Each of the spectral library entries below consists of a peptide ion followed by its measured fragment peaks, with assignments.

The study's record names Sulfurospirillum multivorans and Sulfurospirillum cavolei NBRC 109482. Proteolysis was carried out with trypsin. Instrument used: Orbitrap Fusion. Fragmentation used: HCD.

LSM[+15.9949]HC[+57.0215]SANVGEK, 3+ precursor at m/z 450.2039
501.23,100 y9++
864.39,72 y8+
333.18,64 y3+
586.26,59 y11-CH4SO++
618.26,47 y11++
110.07,45 imm H
704.36,44 y7+
147.11,44 y1+
129.10,37 y1-H2O+
1001.45,32 y9+
130.09,29 y1-NH3+
432.25,28 y4+
173.45,28
617.33,23 y6+
546.29,20 y5+
173.13,18 a2+
574.74,17 y10++
258.14,17 y2-H2O+
308.13,16
154.05,12
175.12,12
201.12,12 b2+
372.13,12 SM[+15.9949]H internal
290.12,11
804.28,11
298.10,10 HC[+57.0215] internal
542.75,10 y10-CH4SO++
276.16,10 y2+
692.34,10
173.45,10
221.10,9
559.74,9
285.10,9 M[+15.9949]H internal
136.08,9
240.13,9
171.08,9
532.16,9 SM[+15.9949]HC[+57.0215] internal
763.38,8
492.22,8 y9-H2O++
504.17,8
441.71,7
529.26,7 y5-NH3+
903.35,7
609.26,7 y11-H2O++
917.36,7 b8+
187.07,7 GE internal
209.10,7
143.08,7
235.07,7 SM[+15.9949] internal
577.26,7
847.36,6 y8-NH3+
354.12,6 SM[+15.9949]H-H2O internal
409.71,6
669.28,6
272.17,6
129.07,6
102.05,6 imm E
690.23,6
362.02,6
200.04,5
619.20,5
133.04,5 imm C(cam)
186.12,5
577.75,5
ID confidence: 0.99

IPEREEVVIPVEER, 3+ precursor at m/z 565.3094
629.33,100 y5+
952.51,46 b8+
790.92,32 y13++
315.17,27 y5++
853.44,26 b7+
456.76,25
839.43,13
223.11,11
742.41,10 y6+
304.16,10 y2+
702.38,10
912.52,10
754.37,9 b6+
880.48,9
532.27,9 y4+
924.52,9 a8+
1065.60,8 b9+
740.36,8 PEREEV internal
427.22,8 b7++
433.20,7 y3+
189.09,6
175.12,6 y1+
183.15,6 a2+
717.42,5
420.22,5
413.23,5
370.68,5
169.13,5 PV-CO internal
815.46,5
462.76,5
136.08,5
1037.60,4 a9+
841.48,4 y7+
211.14,4 b2+
129.10,4
147.11,3
646.38,3
217.08,3
476.76,3 b8++
144.07,3
612.30,3 y5-NH3+
377.69,3 b6++
251.10,3
197.13,3 PV internal
742.89,3
641.29,2 PEREE internal
533.29,2
346.21,2
825.45,2 a7+
185.16,2
371.71,2 y6++
459.29,2
326.17,2 PVE internal
276.10,2
588.34,1
454.23,1
414.17,1
448.25,1
173.13,1
555.79,1
406.22,1
201.12,1
130.09,1
296.12,1
ID confidence: 0.99